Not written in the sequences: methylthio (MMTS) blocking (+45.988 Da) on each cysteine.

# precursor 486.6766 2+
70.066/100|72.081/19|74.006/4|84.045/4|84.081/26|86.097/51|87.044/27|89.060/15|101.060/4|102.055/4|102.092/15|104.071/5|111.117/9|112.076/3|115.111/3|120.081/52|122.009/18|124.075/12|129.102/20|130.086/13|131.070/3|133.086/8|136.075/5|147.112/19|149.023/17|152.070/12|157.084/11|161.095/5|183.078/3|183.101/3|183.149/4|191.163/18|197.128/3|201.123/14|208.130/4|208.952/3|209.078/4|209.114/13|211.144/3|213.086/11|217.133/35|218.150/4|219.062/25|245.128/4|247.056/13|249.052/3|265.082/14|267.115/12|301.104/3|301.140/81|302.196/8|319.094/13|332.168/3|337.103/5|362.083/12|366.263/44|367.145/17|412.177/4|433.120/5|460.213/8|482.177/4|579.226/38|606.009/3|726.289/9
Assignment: CPFPDCAK
How sure: 0.99
PTMs: only the fixed ones | Theoretical neutral mass: 971.3373 Da | Error: +1.3 ppm | Explained intensity: 42% | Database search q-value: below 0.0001 | Protein: Krueppel-like factor 16 (KLF16, Q9BXK1) | Protein's organism: Homo sapiens | Precursor neutral mass: 971.339 Da | Order not shown by the fragments: none
Fragment matches: 70.066 (imm(P)), 84.081 (imm(K-17)), 120.081 (imm(F)), 122.009 (a(1)), 129.102 (y(1)-18), 130.086 (y(1)-17), 147.112 (y(1)), 201.123 (y(2)-17), 218.150 (y(2)), 219.062 (a(2)), 247.056 (b(2)), 362.083 (int(PDC)), 367.145 (y(3)), 412.177 (y(7)^2), 433.120 (int(PDCA)), 482.177 (y(4)), 579.226 (y(5)), 726.289 (y(6))

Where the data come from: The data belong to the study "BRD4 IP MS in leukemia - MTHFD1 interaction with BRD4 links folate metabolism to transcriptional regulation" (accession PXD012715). Sample species: Homo sapiens. Experimental condition: material: nuclear extract of leukemia cells; extract: BRD4 immunopurification, on-bead digest. The protease here was trypsin. The instrument was Q Exactive, and the fragmentation method was HCD.